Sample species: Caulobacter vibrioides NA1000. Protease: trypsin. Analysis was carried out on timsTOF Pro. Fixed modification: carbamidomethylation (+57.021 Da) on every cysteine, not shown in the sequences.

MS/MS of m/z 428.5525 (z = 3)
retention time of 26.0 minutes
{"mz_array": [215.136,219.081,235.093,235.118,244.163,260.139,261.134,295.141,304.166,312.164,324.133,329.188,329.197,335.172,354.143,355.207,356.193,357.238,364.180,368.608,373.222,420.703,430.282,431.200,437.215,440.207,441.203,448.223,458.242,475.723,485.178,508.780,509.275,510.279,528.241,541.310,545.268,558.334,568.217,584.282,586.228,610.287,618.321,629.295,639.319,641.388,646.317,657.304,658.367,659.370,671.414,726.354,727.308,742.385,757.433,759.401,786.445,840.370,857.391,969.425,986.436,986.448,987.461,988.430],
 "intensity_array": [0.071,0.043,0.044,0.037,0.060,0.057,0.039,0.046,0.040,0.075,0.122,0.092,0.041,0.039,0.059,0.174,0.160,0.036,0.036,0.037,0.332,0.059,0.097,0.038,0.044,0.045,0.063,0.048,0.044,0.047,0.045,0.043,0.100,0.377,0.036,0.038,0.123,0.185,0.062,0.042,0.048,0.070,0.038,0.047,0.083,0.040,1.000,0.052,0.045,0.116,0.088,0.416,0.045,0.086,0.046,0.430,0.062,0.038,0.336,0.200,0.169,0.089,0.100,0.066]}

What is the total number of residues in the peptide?
It has 11 residues.

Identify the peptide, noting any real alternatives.
LALEMSEHPTR
Assignment confidence: near certain

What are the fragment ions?
354.143 int(SEH), 355.207 y3-H2O+, 356.193 y3-NH3+, 373.222 y3+, 485.178 int(MSEH), 510.279 y4+, 639.319 y5+, 726.354 y6+, 840.370 y7-NH3+, 857.391 y7+, 986.436 y8+

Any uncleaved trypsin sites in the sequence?
No missed sites.

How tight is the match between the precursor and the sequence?
Referenced to the computed m/z of 428.5519, the error is +1.3 ppm.

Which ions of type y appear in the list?
y3, y4, y5, y6, y7 and y8.

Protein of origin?
Magnesium and cobalt efflux protein corC-like protein (CCNA_00369, A0A0H3C5Q3), residues 47 to 57.